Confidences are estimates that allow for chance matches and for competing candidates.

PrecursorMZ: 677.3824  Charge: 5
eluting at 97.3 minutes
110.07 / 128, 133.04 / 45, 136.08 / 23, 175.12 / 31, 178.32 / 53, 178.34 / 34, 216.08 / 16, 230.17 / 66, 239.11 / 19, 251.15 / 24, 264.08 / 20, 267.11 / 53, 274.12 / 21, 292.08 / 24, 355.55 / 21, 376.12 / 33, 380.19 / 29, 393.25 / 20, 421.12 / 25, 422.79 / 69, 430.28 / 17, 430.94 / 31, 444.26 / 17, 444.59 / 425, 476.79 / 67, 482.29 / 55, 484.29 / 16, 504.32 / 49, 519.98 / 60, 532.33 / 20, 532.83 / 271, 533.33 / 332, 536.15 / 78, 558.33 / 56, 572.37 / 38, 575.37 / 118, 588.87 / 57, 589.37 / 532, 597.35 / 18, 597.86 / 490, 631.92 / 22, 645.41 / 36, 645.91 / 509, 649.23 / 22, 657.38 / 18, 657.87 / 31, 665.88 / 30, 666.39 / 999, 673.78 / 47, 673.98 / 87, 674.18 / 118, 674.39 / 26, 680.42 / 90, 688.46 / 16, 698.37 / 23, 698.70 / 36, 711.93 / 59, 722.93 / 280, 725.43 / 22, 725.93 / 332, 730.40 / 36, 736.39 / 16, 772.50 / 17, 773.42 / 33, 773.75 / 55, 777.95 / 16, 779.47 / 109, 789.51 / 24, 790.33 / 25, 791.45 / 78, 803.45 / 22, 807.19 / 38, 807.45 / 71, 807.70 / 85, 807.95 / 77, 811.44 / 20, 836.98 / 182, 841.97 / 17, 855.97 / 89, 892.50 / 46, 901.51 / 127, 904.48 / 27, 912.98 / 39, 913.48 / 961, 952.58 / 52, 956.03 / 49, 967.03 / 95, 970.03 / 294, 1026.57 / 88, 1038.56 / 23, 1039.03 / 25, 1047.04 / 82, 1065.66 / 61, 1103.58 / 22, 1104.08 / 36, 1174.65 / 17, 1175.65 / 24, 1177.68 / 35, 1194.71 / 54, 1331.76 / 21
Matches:
1) [+229.1629]-SLGK[+229.1629]YGIIC[+57.0215]MEDLIHEIYTVGK[+229.1629]R (99%)
Chemical formula: C144[13C]12H255N34[15N]3O41S2
Mass error: -0.1 ppm
Share of listed intensity explained: 86%
Backbone bonds with an ion: 17 of 22
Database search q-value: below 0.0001
Protein: Large ribosomal subunit protein uL30 (RPL7, P18124)
Position in protein: 178-200
Observed mass: 3381.876 Da
Fragment assignments:
110.07 → imm H
133.04 → imm C(cam)
136.08 → imm Y
175.12 → y1
230.17 → cleaved tag
239.11 → int. HE-CO
251.15 → int. IH
264.08 → int. C[+57.0215]M-CO
267.11 → int. HE
274.12 → int. IC[+57.0215]
292.08 → int. C[+57.0215]M
376.12 → int. MED
380.19 → int. IHE
421.12 → int. C[+57.0215]ME
422.79 → b4++
430.28 → b2
444.59 → y9+++
476.79 → y6++
482.29 → y10+++
504.32 → b5++
519.98 → y11+++
532.83 → b6++
533.33 → y7++
536.15 → int. C[+57.0215]MED
558.33 → y12+++
572.37 → y3-NH3
589.37 → b7++
597.86 → y8++
645.91 → b8++
657.38 → y9-H2O++
657.87 → y9-NH3++
666.39 → y9++
673.78 → prec-H2O^5
673.98 → prec-NH3^5
674.18 → prec-NH3^5 13C
674.39 → prec-NH3^5 13C2
698.37 → y15+++
698.70 → y15+++ 13C
722.93 → y10++
725.93 → b9++
730.40 → b15+++
772.50 → y5-NH3
773.42 → b16+++
773.75 → y17+++
779.47 → y11++
789.51 → y5
791.45 → b10++
836.98 → y12++
855.97 → b11++
892.50 → y13-H2O++
901.51 → y13++
904.48 → b12-H2O++
913.48 → b12++
952.58 → y6
967.03 → y14++
970.03 → b13++
1026.57 → b14++
1047.04 → y15++
1065.66 → y7
1103.58 → y16++
1104.08 → y16++ 13C
1177.68 → y8-NH3
1194.71 → y8
1331.76 → y9

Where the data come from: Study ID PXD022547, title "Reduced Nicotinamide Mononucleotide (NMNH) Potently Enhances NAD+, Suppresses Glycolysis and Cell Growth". The biological material was derived from Homo sapiens. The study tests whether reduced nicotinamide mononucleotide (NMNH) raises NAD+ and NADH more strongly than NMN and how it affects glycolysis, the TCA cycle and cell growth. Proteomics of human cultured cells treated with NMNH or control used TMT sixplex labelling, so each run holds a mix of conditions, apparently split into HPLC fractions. Recorded for this sample: material: cultured cells. Proteolytic enzyme: trypsin. Recorded with HCD fragmentation (instrument: Orbitrap Fusion Lumos).